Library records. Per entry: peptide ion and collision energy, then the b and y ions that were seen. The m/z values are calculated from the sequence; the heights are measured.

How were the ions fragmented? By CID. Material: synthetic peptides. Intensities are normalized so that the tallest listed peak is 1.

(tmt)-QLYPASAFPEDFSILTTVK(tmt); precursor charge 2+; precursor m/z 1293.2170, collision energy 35
358.229: 0.010 (b1)
376.276: 0.090 (y1)
471.313: 0.410 (b2)
475.344: 0.080 (y2)
576.392: 0.120 (y3)
634.376: 1.000 (b3)
677.440: 0.180 (y4)
731.429: 0.050 (b4)
790.524: 0.200 (y5)
802.466: 0.150 (b5)
813.453: 0.020 (y12^2)
889.498: 0.180 (b6)
892.488: 0.030 (y14^2)
903.608: 0.070 (y6)
960.535: 0.300 (b7)
976.533: 0.050 (y16^2)
990.640: 0.080 (y7)
1058.064: 0.060 (y17^2)
1107.604: 0.750 (b8)
1114.606: 0.050 (y18^2)
1137.708: 0.410 (y8)
1204.656: 0.020 (b9)
1252.735: 0.110 (y9)
1333.699: 0.060 (b10)
1381.778: 0.020 (y10)
1448.726: 0.330 (b11)
1478.830: 0.800 (y11)
1595.794: 0.050 (b12)
1625.899: 0.300 (y12)
1682.826: 0.050 (b13)
1696.936: 0.150 (y13)
1783.968: 0.150 (y14)
1795.910: 0.090 (b14)
1855.005: 0.030 (y15)
1908.995: 0.100 (b15)
1952.058: 0.800 (y16)

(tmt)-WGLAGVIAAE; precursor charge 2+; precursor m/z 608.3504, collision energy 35
219.098: 0.148 (y2)
290.135: 0.148 (y3)
403.219: 0.333 (y4)
473.271: 0.074 (b2)
502.287: 0.074 (y5)
559.309: 0.259 (y6)
586.355: 1.000 (b3)
657.392: 0.074 (b4)
714.414: 0.037 (b5)
743.430: 0.037 (y8)
813.482: 0.593 (b6)
926.566: 0.481 (b7)
997.603: 0.333 (b8)
1068.640: 0.074 (b9)

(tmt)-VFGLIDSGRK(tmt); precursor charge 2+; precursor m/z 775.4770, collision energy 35
329.239: 0.115 (b1)
376.276: 0.269 (y1)
476.307: 0.077 (b2)
532.377: 0.038 (y2)
533.328: 0.115 (b3)
587.843: 0.058 (b9^2)
589.398: 0.038 (y3)
611.361: 0.058 (y9^2)
646.413: 0.154 (b4)
676.430: 1.000 (y4)
759.497: 0.212 (b5)
791.457: 0.096 (y5)
874.524: 0.885 (b6)
904.541: 0.096 (y6)
961.556: 0.038 (b7)
1017.625: 0.038 (y7)
1018.577: 0.019 (b8)
1074.647: 0.135 (y8)
1174.678: 0.135 (b9)
1221.715: 0.231 (y9)

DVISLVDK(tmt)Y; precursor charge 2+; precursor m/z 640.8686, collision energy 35
215.103: 0.020 (b2)
328.187: 0.030 (b3)
415.219: 0.040 (b4)
477.279: 0.060 (y6^2)
528.303: 0.120 (b5)
533.821: 0.110 (y7^2)
539.339: 0.100 (y2)
550.332: 1.000 (b8^2)
583.355: 0.010 (y8^2)
627.371: 0.220 (b6)
654.366: 0.290 (y3)
742.398: 0.050 (b7)
753.434: 0.270 (y4)
866.518: 0.040 (y5)
953.551: 0.110 (y6)

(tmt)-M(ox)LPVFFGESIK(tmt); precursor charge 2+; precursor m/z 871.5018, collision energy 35
376.276: 0.270 (y1)
377.206: 0.240 (b1)
489.360: 0.120 (y2)
490.290: 0.340 (b2)
576.392: 0.290 (y3)
587.342: 0.030 (b3)
626.861: 0.040 (y9^2)
686.411: 0.140 (b4)
705.434: 0.050 (y4)
762.456: 0.330 (y5)
833.479: 0.160 (b5)
909.524: 0.230 (y6)
980.548: 0.120 (b6)
1037.569: 0.020 (b7)
1056.593: 0.240 (y7)
1155.661: 0.050 (y8)
1166.612: 0.150 (b8)
1252.714: 1.000 (y9)
1253.644: 0.550 (b9)
1365.798: 0.250 (y10)
1366.728: 0.220 (b10)

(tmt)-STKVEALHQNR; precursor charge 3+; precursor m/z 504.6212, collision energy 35
175.119: 0.330 (y1)
273.676: 0.040 (b3^2)
277.643: 0.450 (y4^2)
289.162: 0.130 (y2)
317.202: 0.140 (b1)
323.210: 0.060 (b4^2)
334.185: 0.170 (y5^2)
369.704: 0.420 (y6^2)
387.732: 0.090 (b5^2)
417.220: 0.620 (y3)
418.250: 0.160 (b2)
423.250: 0.150 (b6^2)
434.225: 0.150 (y7^2)
479.792: 0.360 (b7^2)
483.759: 1.000 (y8^2)
546.345: 0.450 (b3)
547.807: 0.120 (y9^2)
548.322: 0.420 (b8^2)
554.279: 0.950 (y4)
598.331: 0.100 (y10^2)
612.351: 0.210 (b9^2)
645.413: 0.170 (b4)
667.363: 0.360 (y5)
669.372: 0.460 (b10^2)
738.401: 0.590 (y6)
774.456: 0.210 (b5)
845.493: 0.150 (b6)
867.443: 0.230 (y7)
958.577: 0.180 (b7)
966.512: 0.030 (y8)

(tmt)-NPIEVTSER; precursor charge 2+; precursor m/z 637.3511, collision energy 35
246.624: 0.010 (y4^2)
304.162: 0.020 (y2)
344.213: 0.560 (b1)
391.194: 0.050 (y3)
441.266: 0.040 (b2)
492.241: 0.050 (y4)
554.350: 0.110 (b3)
591.310: 0.380 (y5)
683.393: 0.480 (b4)
720.352: 0.080 (y6)
782.461: 0.240 (b5)
833.436: 0.040 (y7)
883.509: 0.150 (b6)
930.489: 1.000 (y8)
970.541: 0.050 (b7)
1099.583: 0.170 (b8)

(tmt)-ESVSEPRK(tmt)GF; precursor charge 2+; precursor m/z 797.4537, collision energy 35
359.213: 0.090 (b1)
417.263: 0.080 (y5^2)
446.245: 0.090 (b2)
507.775: 0.010 (b7^2)
525.301: 0.010 (y7^2)
545.313: 0.100 (b3)
574.835: 0.010 (y8^2)
580.366: 0.090 (y3)
618.351: 0.260 (y9^2)
632.345: 0.130 (b4)
686.403: 0.070 (b8^2)
714.914: 0.130 (b9^2)
761.388: 0.620 (b5)
833.519: 1.000 (y5)
962.562: 0.030 (y6)
1014.542: 0.040 (b7)
1049.594: 0.110 (y7)
1148.662: 0.040 (y8)
1235.695: 0.120 (y9)

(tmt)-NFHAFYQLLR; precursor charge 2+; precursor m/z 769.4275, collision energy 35
288.203: 0.030 (y2)
344.213: 0.350 (b1)
401.287: 0.060 (y3)
420.242: 0.010 (y6^2)
423.727: 0.280 (b5^2)
455.761: 0.020 (y7^2)
491.282: 0.520 (b2)
505.258: 0.310 (b6^2)
524.290: 0.060 (y8^2)
529.346: 0.060 (y4)
569.288: 1.000 (b7^2)
597.825: 0.040 (y9^2)
625.830: 0.430 (b8^2)
628.340: 0.480 (b3)
682.372: 0.160 (b9^2)
692.409: 0.280 (y5)
699.378: 0.380 (b4)
839.477: 0.410 (y6)
846.446: 0.480 (b5)
910.515: 0.780 (y7)
1009.509: 0.220 (b6)
1047.573: 0.860 (y8)
1137.568: 0.220 (b7)
1194.642: 0.430 (y9)
1250.652: 0.160 (b8)
1363.736: 0.290 (b9)

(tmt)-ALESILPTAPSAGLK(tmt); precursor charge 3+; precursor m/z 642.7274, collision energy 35
376.276: 0.428 (y1)
401.255: 0.510 (y6^2)
436.774: 0.122 (y7^2)
487.298: 0.020 (y8^2)
489.360: 0.163 (y2)
535.824: 0.714 (y9^2)
543.334: 0.061 (b3)
546.381: 0.551 (y3)
617.418: 0.102 (y4)
630.366: 0.061 (b4)
704.450: 0.041 (y5)
743.450: 0.143 (b5)
801.503: 1.000 (y6)
856.534: 0.673 (b6)
872.540: 0.020 (y7)
1054.635: 0.020 (b8)
1070.641: 0.061 (y9)
1125.672: 0.265 (b9)

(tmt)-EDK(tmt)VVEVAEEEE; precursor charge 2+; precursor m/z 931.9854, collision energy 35
359.213: 0.030 (b1)
474.240: 0.190 (b2)
579.842: 0.680 (b6^2)
606.225: 0.020 (y5)
629.376: 0.400 (b7^2)
664.895: 0.500 (b8^2)
705.294: 0.010 (y6)
729.416: 0.770 (b9^2)
793.938: 1.000 (b10^2)
831.498: 0.080 (b3)
834.336: 0.050 (y7)
858.459: 0.940 (b11^2)
1029.635: 0.160 (b5)
1032.473: 0.010 (y9)
1158.677: 0.180 (b6)
1257.745: 0.170 (b7)
1328.783: 0.120 (b8)
1389.731: 0.210 (y10)
1457.825: 0.060 (b9)
1504.758: 0.040 (y11)
1586.868: 0.020 (b10)

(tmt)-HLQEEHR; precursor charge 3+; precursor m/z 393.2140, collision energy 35
156.593: 0.077 (y2^2)
175.119: 0.410 (y1)
184.118: 0.103 (b1^2)
221.114: 0.051 (y3^2)
240.660: 0.128 (b2^2)
285.635: 0.051 (y4^2)
304.690: 0.769 (b3^2)
312.178: 0.487 (y2)
349.664: 0.256 (y5^2)
367.229: 1.000 (b1)
369.211: 0.410 (b4^2)
406.206: 0.461 (y6^2)
433.732: 0.410 (b5^2)
441.220: 0.308 (y3)
480.313: 0.410 (b2)
502.262: 0.436 (b6^2)
570.263: 0.718 (y4)
608.372: 0.051 (b3)
698.322: 0.077 (y5)
811.406: 0.051 (y6)
866.457: 0.103 (b5)

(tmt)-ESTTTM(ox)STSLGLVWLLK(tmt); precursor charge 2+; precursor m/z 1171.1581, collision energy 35
376.276: 0.428 (y1)
489.360: 0.286 (y2)
602.444: 0.286 (y3)
648.340: 0.143 (b4)
749.388: 0.286 (b5)
788.523: 1.000 (y4)
887.592: 0.428 (y5)
896.423: 0.143 (b6)
1000.676: 0.143 (y6)
1057.697: 0.714 (y7)
1084.503: 0.143 (b8)
1257.813: 0.286 (y9)
1284.619: 0.143 (b10)
1358.861: 0.143 (y10)
1445.893: 0.286 (y11)
1454.725: 0.286 (b12)
1553.793: 0.428 (b13)
1739.872: 0.143 (b14)
1852.956: 0.143 (b15)

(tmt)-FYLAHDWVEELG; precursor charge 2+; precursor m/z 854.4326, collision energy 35
488.758: 0.070 (b6^2)
581.798: 0.110 (b7^2)
631.332: 0.150 (b8^2)
653.386: 0.020 (b3)
695.853: 0.170 (b9^2)
724.423: 0.040 (b4)
760.375: 1.000 (b10^2)
816.917: 0.500 (b11^2)
861.482: 0.020 (b5)
976.509: 0.050 (b6)
984.442: 0.010 (y8)
1162.588: 0.020 (b7)
1261.657: 0.040 (b8)